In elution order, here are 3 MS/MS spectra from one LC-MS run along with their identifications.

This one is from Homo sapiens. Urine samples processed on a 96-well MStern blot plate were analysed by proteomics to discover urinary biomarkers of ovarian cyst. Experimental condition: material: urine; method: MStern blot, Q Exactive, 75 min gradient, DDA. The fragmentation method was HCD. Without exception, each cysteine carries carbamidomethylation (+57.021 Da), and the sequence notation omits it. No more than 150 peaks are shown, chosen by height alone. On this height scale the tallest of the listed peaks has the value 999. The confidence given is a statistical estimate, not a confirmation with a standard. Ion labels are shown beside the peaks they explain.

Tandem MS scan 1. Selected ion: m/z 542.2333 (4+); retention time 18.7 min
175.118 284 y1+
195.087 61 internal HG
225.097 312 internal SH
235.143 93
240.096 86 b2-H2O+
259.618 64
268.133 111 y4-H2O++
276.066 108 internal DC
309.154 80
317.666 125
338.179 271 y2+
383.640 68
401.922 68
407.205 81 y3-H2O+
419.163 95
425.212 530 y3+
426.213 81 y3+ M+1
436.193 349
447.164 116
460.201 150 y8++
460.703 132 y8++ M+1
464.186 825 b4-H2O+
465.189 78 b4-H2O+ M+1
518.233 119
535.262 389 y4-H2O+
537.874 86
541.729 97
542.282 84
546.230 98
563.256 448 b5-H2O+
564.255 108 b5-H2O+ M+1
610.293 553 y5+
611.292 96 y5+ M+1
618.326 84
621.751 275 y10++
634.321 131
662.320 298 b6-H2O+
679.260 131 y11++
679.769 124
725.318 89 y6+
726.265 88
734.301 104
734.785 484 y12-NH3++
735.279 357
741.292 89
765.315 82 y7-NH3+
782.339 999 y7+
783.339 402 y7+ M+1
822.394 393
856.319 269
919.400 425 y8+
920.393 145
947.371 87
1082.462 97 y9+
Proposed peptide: EQSHVVQDCYHGDGQSYR with an M+1 precursor (prob. 90%)
Modifications: only the fixed ones; Elemental formula: C89H129N29O33S; Bonds covered: 10 of 17; Protein: Apolipoprotein(a) (LPA, P08519); Protein positions: 20-37; Order taken from the database: E1-Q7, G14-Q15

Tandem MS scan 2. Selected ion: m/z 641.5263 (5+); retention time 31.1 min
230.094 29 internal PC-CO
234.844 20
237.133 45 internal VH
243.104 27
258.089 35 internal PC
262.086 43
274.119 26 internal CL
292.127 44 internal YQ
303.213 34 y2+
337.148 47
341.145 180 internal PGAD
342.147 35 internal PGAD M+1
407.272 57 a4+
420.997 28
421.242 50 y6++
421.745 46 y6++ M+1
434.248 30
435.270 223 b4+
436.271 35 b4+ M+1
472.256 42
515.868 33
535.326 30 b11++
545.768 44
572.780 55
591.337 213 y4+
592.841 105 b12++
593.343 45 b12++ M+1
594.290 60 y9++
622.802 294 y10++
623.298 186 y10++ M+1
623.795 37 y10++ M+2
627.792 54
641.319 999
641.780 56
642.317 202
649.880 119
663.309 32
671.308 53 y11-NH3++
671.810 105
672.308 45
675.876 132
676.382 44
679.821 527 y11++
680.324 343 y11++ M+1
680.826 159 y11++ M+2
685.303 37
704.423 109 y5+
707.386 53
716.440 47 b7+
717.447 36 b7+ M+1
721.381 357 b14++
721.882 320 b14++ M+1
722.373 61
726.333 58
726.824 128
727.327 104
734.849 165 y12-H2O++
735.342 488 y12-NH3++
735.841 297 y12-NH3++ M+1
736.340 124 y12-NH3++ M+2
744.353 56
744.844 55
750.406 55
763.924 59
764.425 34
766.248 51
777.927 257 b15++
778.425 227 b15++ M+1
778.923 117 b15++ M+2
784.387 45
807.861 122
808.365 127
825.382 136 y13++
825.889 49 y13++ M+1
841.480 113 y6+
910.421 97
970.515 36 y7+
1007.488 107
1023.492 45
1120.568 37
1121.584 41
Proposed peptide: VVVHPLAKPGADPCLYQNGGCEHICKKR (prob. 99%)
Modifications: only the fixed ones; Elemental formula: C138H223N43O39S3; Bonds covered: 14 of 27; Protein: Pro-epidermal growth factor (EGF, P01133); Protein positions: 732-759; Order taken from the database: V1-H4, P5-A7, K8-A11, P13-C14, Y16-Q17, G20-C21, C25-K26, K27-R28

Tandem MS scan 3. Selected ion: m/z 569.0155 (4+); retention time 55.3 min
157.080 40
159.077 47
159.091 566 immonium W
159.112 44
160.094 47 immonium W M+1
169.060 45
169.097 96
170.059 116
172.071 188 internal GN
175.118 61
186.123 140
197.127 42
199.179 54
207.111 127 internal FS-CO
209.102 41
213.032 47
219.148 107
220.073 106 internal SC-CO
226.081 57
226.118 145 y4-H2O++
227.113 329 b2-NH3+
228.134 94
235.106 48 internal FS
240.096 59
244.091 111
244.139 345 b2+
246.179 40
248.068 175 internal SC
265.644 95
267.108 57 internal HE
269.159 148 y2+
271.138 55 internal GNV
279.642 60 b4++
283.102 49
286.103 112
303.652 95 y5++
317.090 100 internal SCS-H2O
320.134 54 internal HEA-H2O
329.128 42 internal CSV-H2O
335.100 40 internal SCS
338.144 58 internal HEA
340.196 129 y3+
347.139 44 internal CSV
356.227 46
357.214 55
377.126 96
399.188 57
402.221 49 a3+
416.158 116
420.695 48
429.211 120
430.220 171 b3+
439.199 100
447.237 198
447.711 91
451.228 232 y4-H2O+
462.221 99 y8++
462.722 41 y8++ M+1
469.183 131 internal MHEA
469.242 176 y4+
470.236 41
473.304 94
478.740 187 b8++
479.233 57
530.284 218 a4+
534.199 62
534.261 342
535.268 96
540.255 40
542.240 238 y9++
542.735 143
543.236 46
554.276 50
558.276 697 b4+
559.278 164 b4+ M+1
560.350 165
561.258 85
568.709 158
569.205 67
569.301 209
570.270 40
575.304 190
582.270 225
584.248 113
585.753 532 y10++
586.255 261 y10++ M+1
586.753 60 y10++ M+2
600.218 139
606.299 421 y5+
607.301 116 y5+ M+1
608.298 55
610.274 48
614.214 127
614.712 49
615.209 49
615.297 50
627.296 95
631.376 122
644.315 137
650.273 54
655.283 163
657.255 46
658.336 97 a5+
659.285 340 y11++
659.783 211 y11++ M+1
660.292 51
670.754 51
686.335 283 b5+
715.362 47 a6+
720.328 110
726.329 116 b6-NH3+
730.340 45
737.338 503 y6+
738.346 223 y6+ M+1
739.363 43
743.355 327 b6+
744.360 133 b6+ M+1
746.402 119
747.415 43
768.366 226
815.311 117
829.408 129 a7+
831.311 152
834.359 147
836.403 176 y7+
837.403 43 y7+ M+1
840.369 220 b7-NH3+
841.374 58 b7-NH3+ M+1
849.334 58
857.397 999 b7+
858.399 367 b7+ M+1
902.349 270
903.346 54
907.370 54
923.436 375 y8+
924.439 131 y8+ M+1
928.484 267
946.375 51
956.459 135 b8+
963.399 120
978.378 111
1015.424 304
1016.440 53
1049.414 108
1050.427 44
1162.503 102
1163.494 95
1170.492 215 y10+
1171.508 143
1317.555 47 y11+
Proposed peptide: SRWQQGNVFSCSVMHEALH (prob. 99%)
Modifications: only the fixed ones; Elemental formula: C97H145N31O29S2; Bonds covered: 16 of 18; Order taken from the database: S1-R2, L18-H19